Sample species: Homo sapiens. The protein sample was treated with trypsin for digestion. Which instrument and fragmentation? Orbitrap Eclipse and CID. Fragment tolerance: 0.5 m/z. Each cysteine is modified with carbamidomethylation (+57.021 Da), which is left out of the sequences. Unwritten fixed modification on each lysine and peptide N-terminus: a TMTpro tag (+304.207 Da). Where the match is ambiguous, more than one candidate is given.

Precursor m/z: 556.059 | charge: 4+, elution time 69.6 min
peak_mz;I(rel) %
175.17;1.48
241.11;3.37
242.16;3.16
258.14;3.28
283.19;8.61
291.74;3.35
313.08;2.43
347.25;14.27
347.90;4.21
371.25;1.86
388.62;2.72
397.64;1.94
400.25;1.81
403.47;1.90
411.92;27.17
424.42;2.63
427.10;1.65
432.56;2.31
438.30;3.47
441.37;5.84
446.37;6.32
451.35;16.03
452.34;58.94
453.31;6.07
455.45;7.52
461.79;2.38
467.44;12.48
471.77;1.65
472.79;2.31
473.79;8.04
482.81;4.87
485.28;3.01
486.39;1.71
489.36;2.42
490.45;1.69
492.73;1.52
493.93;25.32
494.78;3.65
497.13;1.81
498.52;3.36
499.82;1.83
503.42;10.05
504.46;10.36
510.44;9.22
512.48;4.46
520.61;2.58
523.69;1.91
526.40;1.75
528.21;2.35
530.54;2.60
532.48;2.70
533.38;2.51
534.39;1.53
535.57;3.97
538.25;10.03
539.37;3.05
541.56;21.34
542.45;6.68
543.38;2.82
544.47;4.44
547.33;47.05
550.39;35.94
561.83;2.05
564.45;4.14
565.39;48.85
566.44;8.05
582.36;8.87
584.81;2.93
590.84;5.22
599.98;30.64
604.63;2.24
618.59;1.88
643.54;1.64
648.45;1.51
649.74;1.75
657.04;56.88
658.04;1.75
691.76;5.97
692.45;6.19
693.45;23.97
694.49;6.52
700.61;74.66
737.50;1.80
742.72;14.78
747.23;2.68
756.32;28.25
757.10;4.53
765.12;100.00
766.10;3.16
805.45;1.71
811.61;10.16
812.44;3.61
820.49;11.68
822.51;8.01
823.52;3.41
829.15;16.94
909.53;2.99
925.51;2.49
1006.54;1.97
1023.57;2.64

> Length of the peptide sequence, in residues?
It has 15 residues.

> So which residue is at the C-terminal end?
It is arginine (R).

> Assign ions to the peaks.
493.93 y7++, 550.39 y8++, 599.98 y9++, 657.04 y10++, 700.61 y11++, 467.44 y11+++, 765.12 y12++, 510.44 y12+++, 829.15 y13++, 452.34 b1, 565.39 b2, 283.19 b2++, 693.45 b3, 347.25 b3++, 822.51 b4, 909.53 b5, 1023.57 b6, 453.31 b1 M+1, 566.44 b2 M+1, 694.49 b3 M+1

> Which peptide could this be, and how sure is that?
FLQESNVLYQHNLRR
Confidence: 99%
Runners-up: none found

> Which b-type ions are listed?
b1, b2, b3, b4, b5 and b6.